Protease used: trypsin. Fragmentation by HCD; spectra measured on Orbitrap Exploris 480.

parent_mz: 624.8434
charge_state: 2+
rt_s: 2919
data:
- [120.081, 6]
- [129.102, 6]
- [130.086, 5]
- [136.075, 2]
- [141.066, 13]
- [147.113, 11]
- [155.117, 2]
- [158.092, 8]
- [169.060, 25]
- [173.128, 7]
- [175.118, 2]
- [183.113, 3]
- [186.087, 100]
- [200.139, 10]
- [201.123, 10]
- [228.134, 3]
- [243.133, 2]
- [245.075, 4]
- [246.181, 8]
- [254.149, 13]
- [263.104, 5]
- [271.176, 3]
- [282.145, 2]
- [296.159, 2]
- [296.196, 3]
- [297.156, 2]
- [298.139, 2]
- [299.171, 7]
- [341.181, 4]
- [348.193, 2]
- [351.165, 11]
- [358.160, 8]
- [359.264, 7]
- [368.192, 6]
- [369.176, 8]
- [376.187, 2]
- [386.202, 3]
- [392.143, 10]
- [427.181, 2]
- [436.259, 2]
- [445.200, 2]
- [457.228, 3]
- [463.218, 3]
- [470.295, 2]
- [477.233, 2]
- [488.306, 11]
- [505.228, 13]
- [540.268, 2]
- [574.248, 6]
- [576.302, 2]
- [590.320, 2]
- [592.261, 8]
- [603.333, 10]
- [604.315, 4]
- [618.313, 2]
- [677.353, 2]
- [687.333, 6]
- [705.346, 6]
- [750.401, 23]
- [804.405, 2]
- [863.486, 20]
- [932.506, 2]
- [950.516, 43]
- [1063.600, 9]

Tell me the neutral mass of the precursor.
That works out to 1247.672 Da: (m/z − 1.00728) × 2.

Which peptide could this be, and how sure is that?
ANISLFDELVK (confidence 0.99)

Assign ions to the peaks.
120.081: imm. F
129.102: y1-H2O
130.086: y1-NH3
147.113: y1
158.092: a2
169.060: b2-NH3
173.128: int(IS-CO)
183.113: int(IS-H2O)
186.087: b2
200.139: int(NI-CO)
201.123: int(IS)
228.134: int(NI)
243.133: int(EL)
245.075: int(DE)
246.181: y2
263.104: int(FD)
271.176: a3
282.145: b3-NH3
299.171: b3
348.193: int(SLF)
358.160: int(DEL)
359.264: y3
368.192: b4-H2O
369.176: b4-NH3
376.187: int(LFD)
386.202: b4
392.143: int(FDE)
457.228: int(DELV)
463.218: int(SLFD)
470.295: y4-H2O
488.306: y4
505.228: int(LFDE)
603.333: y5
750.401: y6
863.486: y7
932.506: y8-H2O
950.516: y8
1063.600: y9

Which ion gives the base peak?
m/z 186.087: b2, the first 2 residues (AN), charge 1+.